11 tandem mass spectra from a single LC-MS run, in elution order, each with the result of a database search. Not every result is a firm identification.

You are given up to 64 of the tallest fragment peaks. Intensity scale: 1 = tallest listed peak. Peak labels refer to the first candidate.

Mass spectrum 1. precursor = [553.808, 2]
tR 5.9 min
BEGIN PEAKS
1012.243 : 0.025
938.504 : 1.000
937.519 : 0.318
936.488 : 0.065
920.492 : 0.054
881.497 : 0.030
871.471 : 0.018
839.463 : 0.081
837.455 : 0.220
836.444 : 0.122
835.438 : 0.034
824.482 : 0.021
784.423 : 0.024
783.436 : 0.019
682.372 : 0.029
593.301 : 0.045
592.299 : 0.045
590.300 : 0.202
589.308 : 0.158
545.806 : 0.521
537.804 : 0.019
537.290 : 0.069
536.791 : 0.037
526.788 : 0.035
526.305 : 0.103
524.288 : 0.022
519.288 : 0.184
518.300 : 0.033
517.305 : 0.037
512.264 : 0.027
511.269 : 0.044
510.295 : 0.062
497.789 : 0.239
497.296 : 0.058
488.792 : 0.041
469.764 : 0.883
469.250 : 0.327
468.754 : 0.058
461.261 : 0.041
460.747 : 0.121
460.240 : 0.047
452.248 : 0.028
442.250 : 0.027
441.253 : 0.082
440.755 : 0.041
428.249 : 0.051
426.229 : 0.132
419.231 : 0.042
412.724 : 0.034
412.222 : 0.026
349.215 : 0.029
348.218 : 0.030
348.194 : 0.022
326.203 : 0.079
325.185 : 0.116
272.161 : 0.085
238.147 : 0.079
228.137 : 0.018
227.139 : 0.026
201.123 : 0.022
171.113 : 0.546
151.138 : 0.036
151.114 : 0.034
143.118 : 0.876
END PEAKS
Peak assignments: none
Candidates: unidentified

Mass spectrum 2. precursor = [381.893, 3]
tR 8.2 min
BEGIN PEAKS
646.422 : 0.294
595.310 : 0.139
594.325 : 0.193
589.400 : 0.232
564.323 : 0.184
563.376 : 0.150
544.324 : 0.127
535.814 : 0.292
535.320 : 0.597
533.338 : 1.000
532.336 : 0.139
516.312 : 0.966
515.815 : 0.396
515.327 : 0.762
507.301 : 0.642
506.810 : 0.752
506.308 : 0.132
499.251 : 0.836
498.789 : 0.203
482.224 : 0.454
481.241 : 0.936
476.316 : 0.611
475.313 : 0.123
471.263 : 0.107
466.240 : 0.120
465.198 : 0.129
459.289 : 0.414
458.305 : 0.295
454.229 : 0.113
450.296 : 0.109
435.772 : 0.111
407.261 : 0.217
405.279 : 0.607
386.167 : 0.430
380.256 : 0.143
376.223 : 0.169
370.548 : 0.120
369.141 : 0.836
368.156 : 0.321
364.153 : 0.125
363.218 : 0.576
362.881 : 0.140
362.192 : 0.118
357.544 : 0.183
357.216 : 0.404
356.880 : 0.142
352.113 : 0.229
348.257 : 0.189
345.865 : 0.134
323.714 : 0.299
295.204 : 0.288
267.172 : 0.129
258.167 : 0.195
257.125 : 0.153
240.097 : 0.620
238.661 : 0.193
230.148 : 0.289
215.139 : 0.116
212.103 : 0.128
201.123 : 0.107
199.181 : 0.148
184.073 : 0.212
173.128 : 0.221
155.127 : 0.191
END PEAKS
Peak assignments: none
Candidates: unidentified

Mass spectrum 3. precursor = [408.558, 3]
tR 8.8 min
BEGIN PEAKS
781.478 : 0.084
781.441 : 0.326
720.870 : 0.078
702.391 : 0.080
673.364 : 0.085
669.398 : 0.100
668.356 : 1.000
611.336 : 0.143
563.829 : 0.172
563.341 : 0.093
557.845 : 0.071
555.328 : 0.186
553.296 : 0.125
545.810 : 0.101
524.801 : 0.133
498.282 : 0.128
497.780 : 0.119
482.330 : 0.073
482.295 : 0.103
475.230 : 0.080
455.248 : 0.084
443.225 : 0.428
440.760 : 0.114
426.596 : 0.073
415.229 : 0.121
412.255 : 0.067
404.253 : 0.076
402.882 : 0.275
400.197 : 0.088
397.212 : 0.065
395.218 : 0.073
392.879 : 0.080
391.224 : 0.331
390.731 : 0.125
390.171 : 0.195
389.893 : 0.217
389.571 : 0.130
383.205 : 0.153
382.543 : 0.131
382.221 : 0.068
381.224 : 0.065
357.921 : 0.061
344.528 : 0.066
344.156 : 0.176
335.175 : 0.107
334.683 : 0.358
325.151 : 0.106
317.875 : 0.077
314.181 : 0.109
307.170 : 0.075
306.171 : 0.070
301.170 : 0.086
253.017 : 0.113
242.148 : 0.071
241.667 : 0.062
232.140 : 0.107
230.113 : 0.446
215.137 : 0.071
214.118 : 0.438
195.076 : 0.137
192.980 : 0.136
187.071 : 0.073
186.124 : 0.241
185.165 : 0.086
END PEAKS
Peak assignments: none
Candidates: no confident match

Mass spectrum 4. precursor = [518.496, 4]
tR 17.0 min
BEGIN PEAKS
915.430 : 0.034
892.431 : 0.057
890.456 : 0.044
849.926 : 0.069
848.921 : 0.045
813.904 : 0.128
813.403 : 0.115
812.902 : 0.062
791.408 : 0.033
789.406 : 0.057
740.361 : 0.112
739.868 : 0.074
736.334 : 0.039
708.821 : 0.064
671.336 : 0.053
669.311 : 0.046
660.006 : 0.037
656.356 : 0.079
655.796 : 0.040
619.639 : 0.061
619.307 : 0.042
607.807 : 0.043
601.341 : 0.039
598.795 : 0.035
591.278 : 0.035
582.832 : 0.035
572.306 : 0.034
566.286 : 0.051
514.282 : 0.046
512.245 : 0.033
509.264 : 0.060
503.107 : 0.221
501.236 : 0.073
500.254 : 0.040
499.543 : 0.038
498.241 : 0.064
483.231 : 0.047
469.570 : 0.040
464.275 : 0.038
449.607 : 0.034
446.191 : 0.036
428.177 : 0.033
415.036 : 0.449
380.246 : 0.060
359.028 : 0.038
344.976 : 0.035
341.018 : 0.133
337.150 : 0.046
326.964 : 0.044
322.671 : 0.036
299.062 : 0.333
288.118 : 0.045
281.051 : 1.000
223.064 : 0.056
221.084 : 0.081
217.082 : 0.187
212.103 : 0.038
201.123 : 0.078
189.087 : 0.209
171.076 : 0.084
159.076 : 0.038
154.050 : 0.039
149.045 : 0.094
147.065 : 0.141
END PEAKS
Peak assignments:
189.087	a2
217.082	b2
288.118	b3
380.246	y4
428.177	b5-H2O
446.191	b5
566.286	y16^3+
591.278	b12^2+
656.356	y6
739.868	y14^2+
813.403	y15^2+
813.904	y15^2+ isotope
848.921	y16^2+
890.456	y8
892.431	y17^2+
Candidates:
#1 SEASAFGASHHVAYFEASAK[+4.0251] [0.80]

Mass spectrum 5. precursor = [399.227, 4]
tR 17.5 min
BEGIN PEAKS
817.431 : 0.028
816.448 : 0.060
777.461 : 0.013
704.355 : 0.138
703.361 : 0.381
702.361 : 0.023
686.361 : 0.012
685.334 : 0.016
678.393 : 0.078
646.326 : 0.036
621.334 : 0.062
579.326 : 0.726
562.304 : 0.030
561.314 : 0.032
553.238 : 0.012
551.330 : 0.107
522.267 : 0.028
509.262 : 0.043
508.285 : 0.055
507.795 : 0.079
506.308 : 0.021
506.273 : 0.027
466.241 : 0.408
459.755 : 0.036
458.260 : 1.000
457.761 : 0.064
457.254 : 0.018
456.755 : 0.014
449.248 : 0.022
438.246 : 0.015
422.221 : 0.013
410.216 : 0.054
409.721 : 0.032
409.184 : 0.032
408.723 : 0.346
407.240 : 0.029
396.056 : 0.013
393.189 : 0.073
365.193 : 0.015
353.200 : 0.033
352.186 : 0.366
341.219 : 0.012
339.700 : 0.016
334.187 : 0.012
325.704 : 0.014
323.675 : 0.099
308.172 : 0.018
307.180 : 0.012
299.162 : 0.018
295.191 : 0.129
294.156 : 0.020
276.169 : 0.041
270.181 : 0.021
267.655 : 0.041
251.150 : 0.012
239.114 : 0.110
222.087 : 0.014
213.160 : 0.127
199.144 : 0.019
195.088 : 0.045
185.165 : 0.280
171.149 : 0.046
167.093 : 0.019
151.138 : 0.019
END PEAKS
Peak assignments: none
Candidates: no peptide assigned

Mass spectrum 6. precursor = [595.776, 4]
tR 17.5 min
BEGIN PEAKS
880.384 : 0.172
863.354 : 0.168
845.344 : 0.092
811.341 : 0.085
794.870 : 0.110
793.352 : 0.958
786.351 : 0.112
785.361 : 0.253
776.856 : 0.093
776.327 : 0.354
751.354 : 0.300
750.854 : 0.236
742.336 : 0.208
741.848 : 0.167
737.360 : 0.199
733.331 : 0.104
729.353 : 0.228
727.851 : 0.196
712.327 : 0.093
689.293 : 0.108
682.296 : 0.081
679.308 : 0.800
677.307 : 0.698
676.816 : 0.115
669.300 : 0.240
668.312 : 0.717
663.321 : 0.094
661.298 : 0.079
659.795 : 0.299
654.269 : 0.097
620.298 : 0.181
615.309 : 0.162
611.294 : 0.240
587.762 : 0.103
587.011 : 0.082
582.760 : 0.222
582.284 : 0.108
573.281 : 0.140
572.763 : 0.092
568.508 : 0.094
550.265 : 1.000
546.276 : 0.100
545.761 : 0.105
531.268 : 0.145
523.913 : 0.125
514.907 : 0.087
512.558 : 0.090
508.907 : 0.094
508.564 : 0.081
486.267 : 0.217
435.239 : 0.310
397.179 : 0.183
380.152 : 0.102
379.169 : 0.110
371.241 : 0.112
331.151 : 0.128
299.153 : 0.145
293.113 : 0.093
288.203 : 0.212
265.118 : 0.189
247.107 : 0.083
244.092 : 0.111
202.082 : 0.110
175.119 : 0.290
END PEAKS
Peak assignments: none
Candidates: no reliable match

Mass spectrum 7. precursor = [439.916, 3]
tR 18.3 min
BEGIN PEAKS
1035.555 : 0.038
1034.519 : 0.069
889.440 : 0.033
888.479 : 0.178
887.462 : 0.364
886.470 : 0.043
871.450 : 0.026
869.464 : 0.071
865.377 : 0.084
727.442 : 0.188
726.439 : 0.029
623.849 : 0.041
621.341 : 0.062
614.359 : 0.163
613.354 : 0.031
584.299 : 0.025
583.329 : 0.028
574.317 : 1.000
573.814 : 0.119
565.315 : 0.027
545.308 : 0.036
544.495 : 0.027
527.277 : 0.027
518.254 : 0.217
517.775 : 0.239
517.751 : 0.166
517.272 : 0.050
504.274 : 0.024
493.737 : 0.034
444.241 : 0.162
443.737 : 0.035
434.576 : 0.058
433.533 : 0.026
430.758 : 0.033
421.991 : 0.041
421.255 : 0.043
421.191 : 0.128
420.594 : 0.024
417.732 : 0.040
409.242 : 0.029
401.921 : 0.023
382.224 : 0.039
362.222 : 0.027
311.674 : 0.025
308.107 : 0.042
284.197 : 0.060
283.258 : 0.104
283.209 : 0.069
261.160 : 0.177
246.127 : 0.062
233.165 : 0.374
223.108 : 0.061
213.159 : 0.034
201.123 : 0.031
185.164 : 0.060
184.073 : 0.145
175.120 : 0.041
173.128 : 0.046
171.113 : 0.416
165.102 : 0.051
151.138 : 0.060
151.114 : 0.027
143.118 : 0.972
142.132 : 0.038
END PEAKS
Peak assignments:
142.132	y2^2+
143.118	a2
151.138	y1
171.113	b2
173.128	internal-LS-CO
185.164	internal-VL-CO
201.123	internal-LS
213.159	internal-VL
233.165	internal-LF-CO
261.160	internal-LF
283.258	y2
284.197	b3
308.107	internal-FC[+57.0215]
421.191	internal-LFC[+57.0215]
444.241	y7^2+
517.775	y8^2+
565.315	y9-H2O^2+
574.317	y9^2+
584.299	b10^2+
614.359	y5
623.849	y10^2+
727.442	y6
869.464	y7-H2O
Candidates:
#1 AVLFC[+57.0215]LSEDK[+4.0251]K[+4.0251] [0.99]
Formula: C58H88[2H]8N14O18S
Backbone bonds with an ion: 8 of 10
From protein: Cofilin-1 (CFL1, P23528)

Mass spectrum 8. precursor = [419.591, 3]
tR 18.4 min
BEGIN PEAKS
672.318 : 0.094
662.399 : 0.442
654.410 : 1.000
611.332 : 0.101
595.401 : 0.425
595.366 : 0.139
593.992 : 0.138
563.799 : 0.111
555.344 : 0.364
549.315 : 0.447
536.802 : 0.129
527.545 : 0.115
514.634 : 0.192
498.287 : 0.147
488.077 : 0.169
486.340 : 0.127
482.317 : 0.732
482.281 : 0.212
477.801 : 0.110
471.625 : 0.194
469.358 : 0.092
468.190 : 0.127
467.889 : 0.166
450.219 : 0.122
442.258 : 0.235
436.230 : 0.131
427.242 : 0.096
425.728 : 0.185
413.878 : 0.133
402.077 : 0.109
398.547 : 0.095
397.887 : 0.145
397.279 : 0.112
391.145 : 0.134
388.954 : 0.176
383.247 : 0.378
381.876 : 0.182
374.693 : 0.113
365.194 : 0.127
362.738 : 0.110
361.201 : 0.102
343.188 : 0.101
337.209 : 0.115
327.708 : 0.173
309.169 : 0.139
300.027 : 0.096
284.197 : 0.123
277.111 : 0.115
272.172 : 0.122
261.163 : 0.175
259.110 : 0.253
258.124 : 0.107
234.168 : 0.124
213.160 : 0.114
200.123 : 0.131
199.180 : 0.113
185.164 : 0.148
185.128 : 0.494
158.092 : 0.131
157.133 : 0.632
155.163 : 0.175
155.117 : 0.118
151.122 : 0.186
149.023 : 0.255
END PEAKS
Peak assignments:
365.194	b3
436.230	b4
482.281	y4
549.315	b5
595.366	y5
662.399	b6
Candidates:
#1 NLHALILVNNK[+8.0142] [0.55]

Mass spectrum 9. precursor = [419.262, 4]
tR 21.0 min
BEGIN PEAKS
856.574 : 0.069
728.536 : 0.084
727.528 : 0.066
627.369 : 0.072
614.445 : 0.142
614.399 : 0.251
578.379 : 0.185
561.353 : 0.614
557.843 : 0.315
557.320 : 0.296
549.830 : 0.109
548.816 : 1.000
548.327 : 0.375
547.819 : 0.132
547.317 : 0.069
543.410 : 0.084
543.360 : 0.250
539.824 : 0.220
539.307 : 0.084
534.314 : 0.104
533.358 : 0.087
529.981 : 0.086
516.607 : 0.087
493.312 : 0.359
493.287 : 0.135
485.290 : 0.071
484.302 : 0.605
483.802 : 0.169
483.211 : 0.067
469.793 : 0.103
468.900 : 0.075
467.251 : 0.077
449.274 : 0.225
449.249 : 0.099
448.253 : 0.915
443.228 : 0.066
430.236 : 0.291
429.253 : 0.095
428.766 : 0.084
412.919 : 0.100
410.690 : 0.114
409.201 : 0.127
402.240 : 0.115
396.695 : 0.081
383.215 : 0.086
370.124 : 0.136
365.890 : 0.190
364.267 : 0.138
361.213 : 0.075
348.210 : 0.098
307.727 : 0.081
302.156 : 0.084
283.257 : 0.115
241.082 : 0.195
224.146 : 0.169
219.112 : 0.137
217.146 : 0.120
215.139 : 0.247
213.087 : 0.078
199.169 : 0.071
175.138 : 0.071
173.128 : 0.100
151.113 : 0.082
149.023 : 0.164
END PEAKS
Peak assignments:
283.257	y2
307.727	y5^2+
364.267	y6^2+
484.302	y8-H2O^2+
493.312	y8^2+
533.358	a5
543.410	y4
548.327	y9-H2O^2+
561.353	b5
614.445	y5
727.528	y6
856.574	y7
Candidates:
#1 K[+4.0251]VESLQEEIAFLK[+4.0251]K[+4.0251] [0.99]
Formula: C76H116[2H]12N18O23
Backbone bonds with an ion: 7 of 13
From protein: Vimentin (VIM, P08670)

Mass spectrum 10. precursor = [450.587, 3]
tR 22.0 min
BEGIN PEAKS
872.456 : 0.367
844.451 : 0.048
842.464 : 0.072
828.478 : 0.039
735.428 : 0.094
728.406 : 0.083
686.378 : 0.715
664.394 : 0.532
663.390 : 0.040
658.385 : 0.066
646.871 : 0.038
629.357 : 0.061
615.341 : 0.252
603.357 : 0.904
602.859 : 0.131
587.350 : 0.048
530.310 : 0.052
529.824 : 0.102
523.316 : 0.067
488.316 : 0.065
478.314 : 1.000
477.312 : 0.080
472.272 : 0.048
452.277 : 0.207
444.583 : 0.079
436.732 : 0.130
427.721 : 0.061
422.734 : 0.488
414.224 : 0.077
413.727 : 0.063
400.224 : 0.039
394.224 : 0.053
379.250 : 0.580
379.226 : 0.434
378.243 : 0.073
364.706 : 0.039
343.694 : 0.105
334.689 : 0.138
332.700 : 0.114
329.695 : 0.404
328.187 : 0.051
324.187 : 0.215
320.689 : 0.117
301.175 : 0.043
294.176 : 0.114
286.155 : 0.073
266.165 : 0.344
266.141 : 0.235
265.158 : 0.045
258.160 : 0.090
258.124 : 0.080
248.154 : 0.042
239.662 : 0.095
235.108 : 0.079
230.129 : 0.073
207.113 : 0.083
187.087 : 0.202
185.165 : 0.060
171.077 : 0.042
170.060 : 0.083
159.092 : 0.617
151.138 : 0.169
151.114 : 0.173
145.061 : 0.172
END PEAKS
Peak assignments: none
Candidates: not identified

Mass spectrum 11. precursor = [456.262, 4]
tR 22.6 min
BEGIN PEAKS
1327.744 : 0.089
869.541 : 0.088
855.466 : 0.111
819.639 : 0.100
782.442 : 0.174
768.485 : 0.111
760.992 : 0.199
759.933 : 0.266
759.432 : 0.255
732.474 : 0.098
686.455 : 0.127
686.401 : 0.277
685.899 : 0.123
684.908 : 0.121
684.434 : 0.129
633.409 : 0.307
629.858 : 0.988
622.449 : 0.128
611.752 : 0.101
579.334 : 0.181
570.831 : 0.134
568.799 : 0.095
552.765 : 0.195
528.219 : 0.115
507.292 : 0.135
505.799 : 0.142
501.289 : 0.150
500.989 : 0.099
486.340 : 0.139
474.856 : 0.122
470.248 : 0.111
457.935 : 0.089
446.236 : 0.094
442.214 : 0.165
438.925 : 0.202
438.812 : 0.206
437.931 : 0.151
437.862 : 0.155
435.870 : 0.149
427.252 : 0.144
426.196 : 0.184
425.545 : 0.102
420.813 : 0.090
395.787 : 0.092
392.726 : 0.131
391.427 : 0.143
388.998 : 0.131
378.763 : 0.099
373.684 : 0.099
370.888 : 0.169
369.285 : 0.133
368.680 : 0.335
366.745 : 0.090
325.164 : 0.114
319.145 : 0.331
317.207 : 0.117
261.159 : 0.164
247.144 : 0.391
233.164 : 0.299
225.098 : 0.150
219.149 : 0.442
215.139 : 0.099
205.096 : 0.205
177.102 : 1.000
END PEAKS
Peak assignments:
177.102	a2
205.096	b2
457.935	y11^3+
505.799	y8^2+
507.292	internal-FVFI
579.334	y9^2+
629.858	y10^2+
686.401	y11^2+
759.933	y12^2+
Candidates:
#1 GFVFITFK[+8.0142]EEEPVK[+8.0142]K[+8.0142] [0.65]

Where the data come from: organism=Homo sapiens. Sample conditions: treatment: vehicle (DMSO). Peptides were produced with trypsin as the protease. These are HCD spectra acquired on Orbitrap Fusion Lumos.